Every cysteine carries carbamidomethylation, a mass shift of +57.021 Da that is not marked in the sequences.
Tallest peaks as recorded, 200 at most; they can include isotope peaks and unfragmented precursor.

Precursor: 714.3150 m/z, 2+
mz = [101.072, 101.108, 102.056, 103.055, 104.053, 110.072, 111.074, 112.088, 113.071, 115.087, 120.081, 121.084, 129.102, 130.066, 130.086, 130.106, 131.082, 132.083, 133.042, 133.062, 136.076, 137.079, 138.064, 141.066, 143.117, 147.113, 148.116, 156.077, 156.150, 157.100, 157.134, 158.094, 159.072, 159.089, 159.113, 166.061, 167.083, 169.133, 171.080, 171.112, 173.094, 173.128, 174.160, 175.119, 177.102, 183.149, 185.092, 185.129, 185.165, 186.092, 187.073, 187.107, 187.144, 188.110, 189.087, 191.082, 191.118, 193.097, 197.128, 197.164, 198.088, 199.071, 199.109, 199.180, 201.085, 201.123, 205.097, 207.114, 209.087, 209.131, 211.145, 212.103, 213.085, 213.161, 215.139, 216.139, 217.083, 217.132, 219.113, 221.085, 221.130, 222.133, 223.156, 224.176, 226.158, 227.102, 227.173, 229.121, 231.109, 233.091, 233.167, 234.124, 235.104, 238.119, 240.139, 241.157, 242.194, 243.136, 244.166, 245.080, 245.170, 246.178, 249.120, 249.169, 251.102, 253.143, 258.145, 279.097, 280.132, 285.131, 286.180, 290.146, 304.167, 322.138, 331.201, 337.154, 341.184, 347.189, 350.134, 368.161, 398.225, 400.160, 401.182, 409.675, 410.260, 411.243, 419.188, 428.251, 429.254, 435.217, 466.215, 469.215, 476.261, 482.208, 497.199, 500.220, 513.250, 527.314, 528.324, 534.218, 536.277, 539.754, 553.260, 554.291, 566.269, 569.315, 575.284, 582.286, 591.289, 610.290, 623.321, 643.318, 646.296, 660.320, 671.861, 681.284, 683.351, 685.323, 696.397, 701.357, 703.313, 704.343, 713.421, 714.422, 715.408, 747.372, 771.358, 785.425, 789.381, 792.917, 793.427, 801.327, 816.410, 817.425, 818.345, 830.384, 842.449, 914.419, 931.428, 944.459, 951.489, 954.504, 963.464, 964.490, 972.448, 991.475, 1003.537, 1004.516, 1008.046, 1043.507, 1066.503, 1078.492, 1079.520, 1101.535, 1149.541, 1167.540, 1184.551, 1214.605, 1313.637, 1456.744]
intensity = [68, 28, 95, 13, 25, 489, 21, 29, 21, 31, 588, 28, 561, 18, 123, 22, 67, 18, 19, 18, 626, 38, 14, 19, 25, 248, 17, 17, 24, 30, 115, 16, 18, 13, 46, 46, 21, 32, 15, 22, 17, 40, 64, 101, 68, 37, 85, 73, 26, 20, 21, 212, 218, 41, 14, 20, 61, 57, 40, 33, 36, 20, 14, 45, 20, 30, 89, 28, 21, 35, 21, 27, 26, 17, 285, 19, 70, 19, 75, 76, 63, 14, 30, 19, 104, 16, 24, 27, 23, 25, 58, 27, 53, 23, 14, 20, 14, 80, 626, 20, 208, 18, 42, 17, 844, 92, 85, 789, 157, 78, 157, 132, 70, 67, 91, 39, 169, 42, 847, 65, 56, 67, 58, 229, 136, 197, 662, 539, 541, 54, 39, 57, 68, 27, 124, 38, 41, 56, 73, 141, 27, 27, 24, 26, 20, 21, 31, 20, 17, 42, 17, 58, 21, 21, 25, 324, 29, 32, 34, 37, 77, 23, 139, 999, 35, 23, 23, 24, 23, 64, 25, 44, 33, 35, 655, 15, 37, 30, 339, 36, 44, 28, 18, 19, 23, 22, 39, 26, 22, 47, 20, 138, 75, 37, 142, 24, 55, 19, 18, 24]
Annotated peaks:
y2	290.146
y3	419.188
y4	534.218
y5	681.284
y6	818.345
y6^2	409.675
y7	931.428
y7^2	466.215
y8	1078.492
y8^2	539.754
y9	1149.541
b2	279.097
b3	350.134
b4	497.199
b5	610.290
y3-H2O	401.182
y6-NH3	801.327
y9-H2O^2	566.269
a2	251.102
a3	322.138
internal-AF-CO	191.118
internal-AF	219.113
internal-HFD	400.160
imm. E	102.056
imm. H	110.072
imm. R-NH3	112.088
imm. F	120.081
imm. Y	136.076
imm. H M+1	111.074
imm. F M+1	121.084
imm. Y M+1	137.079
Ranking:
* DYAFIHFDERD	confident, 99%
PTMs: none
Matched intensity: 41%
Bond coverage: 8 of 10
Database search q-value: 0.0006
Observed mass: 1426.615 Da
Termini: one end was not made by the enzyme
Residues the ladder does not order: D1-Y2, R10-D11

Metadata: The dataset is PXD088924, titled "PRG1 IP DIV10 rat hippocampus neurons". The sample analysed here came from Rattus norvegicus. Sample details: material: primary hippocampal neurons, immunoprecipitate; time: 10 days in vitro. enzyme=trypsin. These spectra were measured on Q Exactive HF-X. Where isotope peaks gave a fragment's charge, it was converted to its singly charged m/z.